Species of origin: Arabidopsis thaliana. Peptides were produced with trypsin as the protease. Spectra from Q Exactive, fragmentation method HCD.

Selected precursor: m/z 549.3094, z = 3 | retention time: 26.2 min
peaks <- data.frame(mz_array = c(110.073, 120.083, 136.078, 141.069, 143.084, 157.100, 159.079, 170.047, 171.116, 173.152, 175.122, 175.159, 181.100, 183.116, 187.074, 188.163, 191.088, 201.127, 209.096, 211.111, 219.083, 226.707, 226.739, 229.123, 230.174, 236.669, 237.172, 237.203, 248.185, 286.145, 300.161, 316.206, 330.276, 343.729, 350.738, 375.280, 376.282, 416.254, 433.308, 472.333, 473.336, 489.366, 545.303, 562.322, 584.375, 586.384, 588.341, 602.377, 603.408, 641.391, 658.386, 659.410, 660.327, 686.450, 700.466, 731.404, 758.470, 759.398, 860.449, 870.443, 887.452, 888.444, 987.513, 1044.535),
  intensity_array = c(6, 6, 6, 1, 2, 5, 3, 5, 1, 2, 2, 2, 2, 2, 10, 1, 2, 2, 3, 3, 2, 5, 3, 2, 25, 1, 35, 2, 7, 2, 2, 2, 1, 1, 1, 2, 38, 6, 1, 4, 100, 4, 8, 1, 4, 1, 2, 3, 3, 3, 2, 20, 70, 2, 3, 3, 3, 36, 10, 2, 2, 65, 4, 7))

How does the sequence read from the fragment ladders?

Neutral precursor mass: 1644.906 Da, from m/z 549.3094 at charge 3+.

We read the y series from the C-terminus, starting from water plus a proton (19.018):
y1 376.282: +357.264 = K(+229.16)
y2 473.336: +97.054 = P
y3 602.377: +129.041 = E
y4 659.410: +57.033 = G
y5 758.470: +99.060 = V
Gap between the last y ion and the whole peptide (MH+): 887.44 = an unassigned stretch

b ions, from the N-terminus, starting at a proton (1.007):
b1 416.254: +415.247 = W with the terminal +229.16
b2 545.303: +129.049 = E
b3 660.327: +115.024 = D
b4 759.398: +99.071 = V
b5 888.444: +129.046 = E
b6 987.513: +99.069 = V
b7 1044.535: +57.022 = G
Mass difference, last b ion to MH+ minus H2O: 583.37 = an unassigned stretch

For the matched peptide, [TMT6plex]-WEDVEVGEPK[TMT6plex], the calculated mass is 1644.876 Da.

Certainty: 99%
Ion assignments: 157.100 internal VG; 159.079 internal GE-CO; 187.074 internal GE; 201.127 internal VE-CO; 211.111 internal VE-H2O; 229.123 internal VE; 230.174 tag ion; 237.172 y2++; 286.145 internal EVG; 376.282 y1; 416.254 b1; 473.336 y2; 545.303 b2; 584.375 y3-H2O; 602.377 y3; 641.391 y4-H2O; 659.410 y4; 660.327 b3; 731.404 a4; 758.470 y5; 759.398 b4; 860.449 a5; 870.443 b5-H2O; 888.444 b5; 987.513 b6; 1044.535 b7